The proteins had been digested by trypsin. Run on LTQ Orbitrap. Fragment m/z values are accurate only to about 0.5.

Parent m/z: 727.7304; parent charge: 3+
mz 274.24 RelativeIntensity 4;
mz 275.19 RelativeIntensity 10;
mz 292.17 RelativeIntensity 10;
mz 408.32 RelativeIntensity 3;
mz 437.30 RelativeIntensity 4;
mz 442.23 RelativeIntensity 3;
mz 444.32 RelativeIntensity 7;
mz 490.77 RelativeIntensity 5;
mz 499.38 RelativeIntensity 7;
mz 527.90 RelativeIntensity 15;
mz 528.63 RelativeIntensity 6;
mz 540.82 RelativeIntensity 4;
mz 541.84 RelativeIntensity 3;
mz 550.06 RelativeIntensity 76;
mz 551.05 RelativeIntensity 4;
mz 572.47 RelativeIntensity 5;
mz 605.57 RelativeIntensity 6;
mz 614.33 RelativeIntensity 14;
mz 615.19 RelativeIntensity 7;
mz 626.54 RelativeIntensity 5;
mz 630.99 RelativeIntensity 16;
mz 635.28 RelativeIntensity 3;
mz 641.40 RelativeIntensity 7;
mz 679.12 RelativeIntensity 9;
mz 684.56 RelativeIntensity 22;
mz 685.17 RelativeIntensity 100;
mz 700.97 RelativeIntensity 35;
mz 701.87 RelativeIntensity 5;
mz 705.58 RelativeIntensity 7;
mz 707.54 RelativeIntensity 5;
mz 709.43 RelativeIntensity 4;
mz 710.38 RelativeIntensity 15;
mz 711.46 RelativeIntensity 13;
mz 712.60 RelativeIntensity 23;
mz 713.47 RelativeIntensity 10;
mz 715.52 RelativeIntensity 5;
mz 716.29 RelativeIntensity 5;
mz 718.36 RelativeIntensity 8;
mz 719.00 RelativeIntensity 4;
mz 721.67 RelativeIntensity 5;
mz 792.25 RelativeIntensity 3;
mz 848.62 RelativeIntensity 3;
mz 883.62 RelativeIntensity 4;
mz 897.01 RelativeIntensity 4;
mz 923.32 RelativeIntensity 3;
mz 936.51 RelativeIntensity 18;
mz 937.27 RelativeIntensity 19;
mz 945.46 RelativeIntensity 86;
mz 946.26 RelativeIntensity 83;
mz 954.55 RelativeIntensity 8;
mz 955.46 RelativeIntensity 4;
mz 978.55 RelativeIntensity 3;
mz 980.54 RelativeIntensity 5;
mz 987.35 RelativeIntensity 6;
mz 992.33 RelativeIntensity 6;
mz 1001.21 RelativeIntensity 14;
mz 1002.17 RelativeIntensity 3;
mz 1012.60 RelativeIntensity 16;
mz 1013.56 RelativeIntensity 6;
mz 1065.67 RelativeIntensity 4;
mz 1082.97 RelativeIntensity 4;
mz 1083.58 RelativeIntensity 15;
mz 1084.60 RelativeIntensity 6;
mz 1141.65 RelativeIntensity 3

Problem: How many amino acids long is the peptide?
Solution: Residue count: 18.

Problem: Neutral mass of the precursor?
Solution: 2180.169 Da, from (m/z − 1.00728) × 3.

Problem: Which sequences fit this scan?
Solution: ER[Label:13C(6)]PPIEPEETPPR[Label:13C(6)]PSLYR[Label:13C(6)] (confident, 99%)

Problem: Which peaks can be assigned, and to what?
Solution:
274.24  b2-H2O
275.19  b2-NH3
292.17  b2
550.06  y9++
614.33  y10++
630.99  y16+++
679.12  y11++
685.17  y17+++
710.38  b6-H2O
848.62  y14++
897.01  y15++
936.51  b8-H2O or y16-H2O++
945.46  y16++
954.55  b8
955.46  b8 iso1
1001.21  b17++
1083.58  b9
1084.60  b9 iso1